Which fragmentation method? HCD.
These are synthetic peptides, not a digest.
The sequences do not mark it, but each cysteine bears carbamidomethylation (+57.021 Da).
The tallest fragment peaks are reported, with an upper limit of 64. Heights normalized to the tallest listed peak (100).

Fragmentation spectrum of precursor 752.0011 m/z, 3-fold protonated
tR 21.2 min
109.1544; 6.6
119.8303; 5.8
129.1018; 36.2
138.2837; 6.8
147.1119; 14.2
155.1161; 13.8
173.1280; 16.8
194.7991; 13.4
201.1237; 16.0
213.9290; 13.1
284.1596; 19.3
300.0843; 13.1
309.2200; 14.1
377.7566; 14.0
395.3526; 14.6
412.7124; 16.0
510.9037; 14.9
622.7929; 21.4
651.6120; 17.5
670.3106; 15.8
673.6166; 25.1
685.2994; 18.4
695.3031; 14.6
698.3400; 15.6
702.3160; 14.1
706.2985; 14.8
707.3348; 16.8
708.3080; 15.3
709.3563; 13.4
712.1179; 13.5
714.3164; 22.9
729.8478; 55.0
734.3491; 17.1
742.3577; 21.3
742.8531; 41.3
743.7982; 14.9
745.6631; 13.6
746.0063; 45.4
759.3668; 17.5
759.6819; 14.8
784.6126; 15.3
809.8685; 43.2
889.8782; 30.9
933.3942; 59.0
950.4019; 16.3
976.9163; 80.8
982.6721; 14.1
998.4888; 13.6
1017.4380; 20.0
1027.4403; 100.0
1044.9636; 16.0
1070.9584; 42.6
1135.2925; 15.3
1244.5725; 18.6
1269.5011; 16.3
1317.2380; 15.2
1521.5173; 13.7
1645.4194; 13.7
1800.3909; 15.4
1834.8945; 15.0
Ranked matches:
1. LSTSSCTCLNIHKSDNECK 0.99
Elemental formula: C88H148N28O35S3 | Backbone bonds with an ion: 9 of 18 | Residues the ladder does not order: T7-L9, N10-I11, H12-C18
Identified fragments: y1 +K = 147.1119, y8 = 1017.4380, y10 +NI = 1244.5725, y10++ = 622.7929, y13++ +TCL = 809.8685, y14++ +C = 889.8782, y15++ +S = 933.3942, y16++ +S = 976.9163, y16+++ = 651.6120, y17++ +T = 1027.4403, y17+++ = 685.2994, y18++ +S = 1070.9584, b2 +LS = 201.1237, y1-H2O = 129.1018, b3-H2O = 284.1596, b13-H2O++ = 742.8531, a2 = 173.1280, parent-H2O+++ = 746.0063